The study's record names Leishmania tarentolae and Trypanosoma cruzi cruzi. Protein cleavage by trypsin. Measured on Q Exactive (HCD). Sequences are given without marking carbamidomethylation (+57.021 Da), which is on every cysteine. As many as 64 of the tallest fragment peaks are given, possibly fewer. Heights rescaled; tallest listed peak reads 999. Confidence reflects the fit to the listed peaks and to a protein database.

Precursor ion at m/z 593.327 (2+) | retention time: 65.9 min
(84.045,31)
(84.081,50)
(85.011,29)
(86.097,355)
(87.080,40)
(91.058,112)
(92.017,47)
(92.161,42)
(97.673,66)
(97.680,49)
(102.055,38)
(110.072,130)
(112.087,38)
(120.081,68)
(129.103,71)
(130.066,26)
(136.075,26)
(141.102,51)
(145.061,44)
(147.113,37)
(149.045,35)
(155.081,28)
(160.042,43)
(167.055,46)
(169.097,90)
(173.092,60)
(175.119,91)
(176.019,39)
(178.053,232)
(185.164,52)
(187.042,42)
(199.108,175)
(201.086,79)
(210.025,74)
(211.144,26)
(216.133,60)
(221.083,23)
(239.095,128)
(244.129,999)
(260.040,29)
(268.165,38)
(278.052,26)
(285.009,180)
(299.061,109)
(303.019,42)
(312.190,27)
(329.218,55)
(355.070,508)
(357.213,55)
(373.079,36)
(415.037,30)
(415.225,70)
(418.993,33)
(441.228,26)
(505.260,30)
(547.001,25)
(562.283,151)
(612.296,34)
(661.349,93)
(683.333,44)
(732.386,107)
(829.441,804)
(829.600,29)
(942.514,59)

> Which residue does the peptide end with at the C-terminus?
The residue is lysine (K).

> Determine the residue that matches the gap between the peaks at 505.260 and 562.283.
The gap is 57.023, which matches glycine (G), residue mass 57.021.

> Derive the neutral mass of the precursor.
(m/z − 1.00728) × 2 = 1184.639 Da.

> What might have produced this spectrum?
SGVLPAVGSEAAK (secure, 99%)

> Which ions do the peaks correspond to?
84.045 immonium E-H2O, 84.081 immonium K-NH3, 86.097 immonium L/I, 102.055 immonium E, 129.103 y1-H2O, 141.102 int PA-CO, 145.061 b2, 147.113 y1, 169.097 int PA, 173.092 int EA-CO, 201.086 int EA, 211.144 int LP, 216.133 a3, 244.129 b3, 268.165 int PAV, 329.218 a4, 357.213 b4, 415.225 y9++, 505.260 y5, 562.283 y6, 661.349 y7, 732.386 y8, 829.441 y9

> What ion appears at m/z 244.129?
Peak at m/z 244.129, assigned b3: the first 3 residues (SGV), charge 1+.

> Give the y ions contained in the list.
y1, y5, y6, y7, y8 and y9.

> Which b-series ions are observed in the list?
b2, b3 and b4.